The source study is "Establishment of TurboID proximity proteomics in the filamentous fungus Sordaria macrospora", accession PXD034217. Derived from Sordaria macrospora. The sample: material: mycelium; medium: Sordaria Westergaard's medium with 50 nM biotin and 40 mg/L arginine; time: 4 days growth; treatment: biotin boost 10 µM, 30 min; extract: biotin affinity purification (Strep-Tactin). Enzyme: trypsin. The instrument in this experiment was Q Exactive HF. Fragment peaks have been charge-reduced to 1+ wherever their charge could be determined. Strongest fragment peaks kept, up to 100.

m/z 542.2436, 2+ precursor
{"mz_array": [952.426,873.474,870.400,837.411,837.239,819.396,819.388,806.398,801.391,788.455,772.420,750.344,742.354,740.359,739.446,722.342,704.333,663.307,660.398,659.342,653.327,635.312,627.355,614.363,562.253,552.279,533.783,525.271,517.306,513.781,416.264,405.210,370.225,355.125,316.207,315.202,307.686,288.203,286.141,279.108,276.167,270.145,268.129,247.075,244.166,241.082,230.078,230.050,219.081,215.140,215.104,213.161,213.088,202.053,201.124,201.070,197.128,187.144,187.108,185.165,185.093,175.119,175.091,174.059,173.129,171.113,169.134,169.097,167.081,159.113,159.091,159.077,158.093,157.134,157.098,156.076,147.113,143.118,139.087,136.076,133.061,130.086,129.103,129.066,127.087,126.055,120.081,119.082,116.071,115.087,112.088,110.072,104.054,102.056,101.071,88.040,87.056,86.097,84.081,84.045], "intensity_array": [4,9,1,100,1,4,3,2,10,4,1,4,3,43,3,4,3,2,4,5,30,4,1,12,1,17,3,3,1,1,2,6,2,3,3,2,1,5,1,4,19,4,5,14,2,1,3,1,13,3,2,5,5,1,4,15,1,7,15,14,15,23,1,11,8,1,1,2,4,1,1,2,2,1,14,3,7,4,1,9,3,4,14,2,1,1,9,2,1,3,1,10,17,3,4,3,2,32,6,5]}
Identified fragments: y1+ 175.119, y2+ 276.167, y3+ 405.210, y4+ 552.279, y5+ 653.327, y6+ 740.359, y7+ 837.411, b2+ 247.075, y1-NH3+ 158.093, y4-NH3++ 268.129, y5-H2O+ 635.312, y6-H2O+ 722.342, y7-H2O+ 819.396, a2+ 219.081, int PS-CO 157.098, int PS-H2O 167.081, int PS 185.093, int DP 213.088, int PST 286.141, int PSTFE 562.253, immonium E-H2O 84.045, immonium D 88.040, immonium E 102.056, immonium M 104.054, immonium R-NH3 112.088, immonium F 120.081
Best hit: MDPSTFETR
Probability: 0.99
Next best: none
Calculated monoisotopic mass: 1082.4703 Da
Intensity explained: 53%
Cleavages seen: 7 of 8
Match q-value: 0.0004